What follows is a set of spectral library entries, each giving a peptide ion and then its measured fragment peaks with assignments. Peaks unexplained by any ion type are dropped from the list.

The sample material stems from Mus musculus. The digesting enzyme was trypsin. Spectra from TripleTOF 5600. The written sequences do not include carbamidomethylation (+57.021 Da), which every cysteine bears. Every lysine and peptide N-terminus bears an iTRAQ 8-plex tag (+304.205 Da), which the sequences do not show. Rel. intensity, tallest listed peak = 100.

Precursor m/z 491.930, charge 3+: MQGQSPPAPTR
356.192  29.5 [y3-NH3], 436.251  70.5 [b1], 444.259  28.2 [y4], 541.308  100.0 [y5], 564.313  35.5 [b2]
621.344  28.2 [b3], 638.362  75.2 [y6], 725.392  14.2 [y7], 836.417  14.1 [b5], 910.479  20.1 [y9]
Reliability: very high

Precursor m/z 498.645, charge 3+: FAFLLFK
299.695  2.1 [y2++], 424.280  18.9 [a1], 451.314  42.5 [y1], 452.277  68.4 [b1], 495.311  12.0 [a2]
523.314  100.0 [b2], 580.375  2.2 [y2-H2O], 598.380  37.9 [y2], 642.380  33.9 [a3], 670.379  73.3 [b3]
711.459  13.9 [y3], 783.469  36.0 [b4], 824.550  1.1 [y4], 868.555  1.7 [a5], 896.544  5.0 [b5]
Reliability: very high

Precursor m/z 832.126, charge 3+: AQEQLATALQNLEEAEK
101.070  2.3 [immonium Q], 145.097  6.3 [int. AT-CO], 155.080  4.9 [int. AT-H2O], 157.132  2.9 [int. LA-CO], 173.090  4.6 [int. AT]
185.127  4.2 [int. LA], 200.138  4.3 [int. NL-CO], 228.132  4.3 [int. NL], 240.096  4.3 [int. QE-H2O], 242.149  8.6 [int. QL]
243.108  7.2 [int. QN], 258.106  6.8 [int. QE], 259.092  2.8 [int. EE], 339.165  5.3 [int. NLE-H2O], 356.192  6.4 [int. LQN]
357.176  4.7 [int. NLE], 376.246  32.0 [b1], 386.168  2.6 [int. QEQ], 451.315  33.1 [y1], 476.315  3.6 [a2]
504.308  32.4 [b2], 562.349  7.1 [y2-H2O], 580.359  23.3 [y2], 605.355  5.7 [a3], 633.346  38.1 [b3]
651.394  30.7 [y3], 733.412  9.3 [a4], 743.395  3.3 [b4-H2O], 744.384  2.3 [b4-NH3], 761.408  100.0 [b4]
780.440  20.9 [y4], 846.498  6.6 [a5], 857.475  2.6 [b5-NH3], 874.491  62.6 [b5], 891.462  5.3 [y5-H2O]
909.479  39.9 [y5], 945.533  41.1 [b6], 1022.558  4.9 [y6], 1028.563  38.9 [b7-H2O], 1046.582  30.8 [b7]
1099.608  37.0 [b8-H2O], 1100.584  2.6 [b8-NH3], 1117.619  29.3 [b8], 1136.608  13.5 [y7], 1230.695  19.7 [b9]
1247.645  5.5 [y8-NH3], 1264.666  5.6 [y8], 1358.757  8.0 [b10], 1377.756  2.5 [y9], 1585.879  5.5 [b12]
Reliability: very high